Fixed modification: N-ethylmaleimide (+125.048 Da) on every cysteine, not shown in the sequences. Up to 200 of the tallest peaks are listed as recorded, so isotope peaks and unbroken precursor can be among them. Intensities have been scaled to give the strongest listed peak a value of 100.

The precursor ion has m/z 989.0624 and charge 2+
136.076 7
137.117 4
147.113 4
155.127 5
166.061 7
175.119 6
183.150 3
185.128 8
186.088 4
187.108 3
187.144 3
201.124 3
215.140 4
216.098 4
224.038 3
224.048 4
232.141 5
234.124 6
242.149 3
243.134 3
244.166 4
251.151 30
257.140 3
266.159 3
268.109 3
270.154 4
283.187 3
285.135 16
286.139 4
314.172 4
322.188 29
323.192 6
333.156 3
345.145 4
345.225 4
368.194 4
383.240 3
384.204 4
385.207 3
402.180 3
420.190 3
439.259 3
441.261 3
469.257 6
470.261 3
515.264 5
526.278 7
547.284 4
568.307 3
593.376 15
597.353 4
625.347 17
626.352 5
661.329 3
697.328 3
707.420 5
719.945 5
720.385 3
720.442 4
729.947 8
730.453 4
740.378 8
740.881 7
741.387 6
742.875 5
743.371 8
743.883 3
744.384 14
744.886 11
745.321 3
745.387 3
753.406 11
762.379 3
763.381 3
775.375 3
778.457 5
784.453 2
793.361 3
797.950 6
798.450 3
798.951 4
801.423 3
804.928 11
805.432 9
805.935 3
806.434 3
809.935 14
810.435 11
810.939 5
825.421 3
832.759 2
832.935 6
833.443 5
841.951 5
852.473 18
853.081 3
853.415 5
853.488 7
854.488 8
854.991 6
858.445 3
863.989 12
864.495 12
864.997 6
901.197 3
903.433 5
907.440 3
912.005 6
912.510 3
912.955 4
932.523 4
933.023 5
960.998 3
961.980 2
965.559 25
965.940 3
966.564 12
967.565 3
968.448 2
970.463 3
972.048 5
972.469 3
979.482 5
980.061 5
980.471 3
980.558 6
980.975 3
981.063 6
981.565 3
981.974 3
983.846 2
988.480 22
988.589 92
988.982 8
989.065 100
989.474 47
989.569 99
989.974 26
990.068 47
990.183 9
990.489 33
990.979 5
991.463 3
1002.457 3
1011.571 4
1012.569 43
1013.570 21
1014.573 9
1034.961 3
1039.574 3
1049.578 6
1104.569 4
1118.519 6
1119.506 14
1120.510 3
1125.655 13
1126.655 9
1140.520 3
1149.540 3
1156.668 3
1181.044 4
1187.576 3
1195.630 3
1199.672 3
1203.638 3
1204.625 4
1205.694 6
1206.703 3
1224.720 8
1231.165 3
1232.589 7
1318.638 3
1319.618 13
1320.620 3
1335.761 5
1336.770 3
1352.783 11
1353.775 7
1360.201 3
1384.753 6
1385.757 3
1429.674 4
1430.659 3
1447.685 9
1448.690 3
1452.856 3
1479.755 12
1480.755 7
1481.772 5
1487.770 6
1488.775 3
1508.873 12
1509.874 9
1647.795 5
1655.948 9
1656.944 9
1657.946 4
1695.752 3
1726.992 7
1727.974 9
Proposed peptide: LHAFGVQVLPHANPLLDK[+8.0142]
Confidence in the match: 0.99
PTMs: a heavy SILAC label on K18
Elemental formula: C86[13C]6H145N23[15N]2O23
Calculated monoisotopic mass: 1976.1087 Da
Intensity explained: 47%
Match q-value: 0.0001
From protein: Mini-chromosome maintenance complex-binding protein (CG3430, Q9VM60)
Residues: 272-289
Organism: Drosophila melanogaster
Fragment annotation: y1-H2O 137.117, y1 155.127, int. AN 186.088, b2 251.151, y2 270.154, b3 322.188, b3 isotope 323.192, y3 383.240, int. PLLD 439.259, a4 441.261, b4 469.257, b4 isotope 470.261, b5 526.278, y5 593.376, a6 597.353, b6 625.347, b6 isotope 626.352, y6 707.420, b7 753.406, y7 778.457, b15 2+ 797.950, b15 2+ isotope 798.450, b15 2+ 2nd isotope 798.951, b8 852.473, b16 2+ 854.488, b16 2+ isotope 854.991, y16 2+ 863.989, y16 2+ isotope 864.495, y16 2+ 2nd isotope 864.997, b17 2+ 912.005, b17 2+ isotope 912.510, y17 2+ 932.523, y17 2+ isotope 933.023, b9 965.559, b9 isotope 966.564, b9 2nd isotope 967.565, prec-H2O 2+ 980.061, prec-H2O 2+ isotope 980.558, prec-H2O 2+ 2nd isotope 981.063, prec-H2O 2+ 3rd isotope 981.565, prec 2+ 989.065, prec 2+ isotope 989.569, prec 2+ 2nd isotope 990.068, y9 1012.569, y9 isotope 1013.570, y9 2nd isotope 1014.573, y10 1125.655, y10 isotope 1126.655, b11 1199.672, y11 1224.720, y12-NH3 1335.761, y12-NH3 isotope 1336.770, y12 1352.783, b13 1384.753, b13 isotope 1385.757, y14 1508.873, y14 isotope 1509.874, y15 1655.948, y15 isotope 1656.944, y15 2nd isotope 1657.946, y16 1726.992

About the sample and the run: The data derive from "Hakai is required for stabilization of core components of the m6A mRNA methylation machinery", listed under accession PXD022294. Sample species: Drosophila melanogaster. Conditions of this sample: strain: S2R+; material: cells; silac mix: Hakai knockdown (heavy) vs lacZ control knockdown (light), forward. Cleaved with trypsin. Data were collected with HCD fragmentation on Q Exactive Plus.